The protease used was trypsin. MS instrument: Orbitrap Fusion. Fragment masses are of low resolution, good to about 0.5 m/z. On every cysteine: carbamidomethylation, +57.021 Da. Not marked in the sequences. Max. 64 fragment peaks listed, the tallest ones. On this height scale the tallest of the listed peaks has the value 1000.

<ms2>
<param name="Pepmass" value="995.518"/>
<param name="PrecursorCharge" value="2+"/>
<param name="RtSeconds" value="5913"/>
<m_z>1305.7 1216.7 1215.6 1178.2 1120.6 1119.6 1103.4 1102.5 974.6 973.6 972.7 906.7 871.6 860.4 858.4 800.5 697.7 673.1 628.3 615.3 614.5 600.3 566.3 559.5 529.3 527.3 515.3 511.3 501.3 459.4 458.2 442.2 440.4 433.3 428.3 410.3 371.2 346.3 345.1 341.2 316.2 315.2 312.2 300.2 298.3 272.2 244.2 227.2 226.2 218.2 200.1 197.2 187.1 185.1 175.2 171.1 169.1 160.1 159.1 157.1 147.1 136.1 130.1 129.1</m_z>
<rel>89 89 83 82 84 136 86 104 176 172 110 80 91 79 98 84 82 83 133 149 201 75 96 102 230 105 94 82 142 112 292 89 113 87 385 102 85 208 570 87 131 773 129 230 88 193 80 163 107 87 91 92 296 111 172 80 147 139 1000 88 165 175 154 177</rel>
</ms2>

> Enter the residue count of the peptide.
The peptide has 19 residues.

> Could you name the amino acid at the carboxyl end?
Lysine, symbol K.

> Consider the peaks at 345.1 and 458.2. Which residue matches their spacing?
The peaks are 113.1 apart, matching leucine or isoleucine (L/I) with residue mass 113.1.

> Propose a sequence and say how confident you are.
- SAWIAVNEFGDSVSVLPAK, probability 0.99

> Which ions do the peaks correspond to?
y1-H2O = 129.1, y1 = 147.1, y2-H2O = 200.1, y2 = 218.2, y3 = 315.2, b3 = 345.1, y4-H2O = 410.3, y4 = 428.3, b4 = 458.2, a5 = 501.3, b5-H2O = 511.3, y5 = 527.3, b5 = 529.3, a6 = 600.3, y6 = 614.5, b6 = 628.3, y8 = 800.5, y11 = 1119.6, y11 isotope = 1120.6